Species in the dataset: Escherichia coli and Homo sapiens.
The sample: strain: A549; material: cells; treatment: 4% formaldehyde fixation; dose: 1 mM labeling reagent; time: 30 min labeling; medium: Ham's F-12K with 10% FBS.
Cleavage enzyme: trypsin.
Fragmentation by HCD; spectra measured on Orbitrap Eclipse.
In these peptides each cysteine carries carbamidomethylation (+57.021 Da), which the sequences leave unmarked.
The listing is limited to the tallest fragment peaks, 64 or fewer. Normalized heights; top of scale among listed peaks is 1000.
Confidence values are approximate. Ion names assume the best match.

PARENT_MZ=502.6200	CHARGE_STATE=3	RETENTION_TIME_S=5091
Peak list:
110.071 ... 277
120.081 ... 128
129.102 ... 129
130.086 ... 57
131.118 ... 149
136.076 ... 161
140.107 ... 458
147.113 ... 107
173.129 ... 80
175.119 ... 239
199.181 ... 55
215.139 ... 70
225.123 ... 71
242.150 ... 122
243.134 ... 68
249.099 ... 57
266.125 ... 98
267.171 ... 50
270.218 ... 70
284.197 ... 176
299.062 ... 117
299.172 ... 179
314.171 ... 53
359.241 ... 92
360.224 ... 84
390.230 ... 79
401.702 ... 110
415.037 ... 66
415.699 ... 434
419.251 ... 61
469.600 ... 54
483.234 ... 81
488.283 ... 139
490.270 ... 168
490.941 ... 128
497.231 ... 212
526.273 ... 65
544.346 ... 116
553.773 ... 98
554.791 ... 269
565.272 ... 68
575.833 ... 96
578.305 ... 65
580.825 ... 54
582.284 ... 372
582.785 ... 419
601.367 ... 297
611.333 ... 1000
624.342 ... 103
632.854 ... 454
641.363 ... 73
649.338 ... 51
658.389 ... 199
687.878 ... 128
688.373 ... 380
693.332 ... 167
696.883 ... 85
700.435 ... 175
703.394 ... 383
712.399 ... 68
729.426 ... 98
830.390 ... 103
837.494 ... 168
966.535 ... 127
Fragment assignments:
* 175.119 = y1
* 359.241 = y3
* 488.283 = y4
* 601.367 = y5
* 700.435 = y6
* 837.494 = y7
* 419.251 = y7 2+
* 966.535 = y8
* 575.833 = y9 2+
* 632.854 = y10 2+
* 696.883 = y11 2+
* 242.150 = b2
* 624.342 = y10-NH3 2+
* 687.878 = y11-H2O 2+
* 688.373 = y11-NH3 2+
* 225.123 = b2-NH3
* 314.171 = int IEA
* 565.272 = int NK[+56.0262]EH
* 110.071 = immonium H
Best match: LQNK[+56.0262]EHVIEALR, probability 0.90
PTMs: propionylation on K4
Elemental formula: C66H112N20O20
Share of listed intensity explained: 30%
Bond coverage: 10 of 11
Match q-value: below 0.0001
From protein: Large ribosomal subunit protein uL16 (RPL10, P27635)
Residues: 142-153
Stretches of unproven order: A10-L11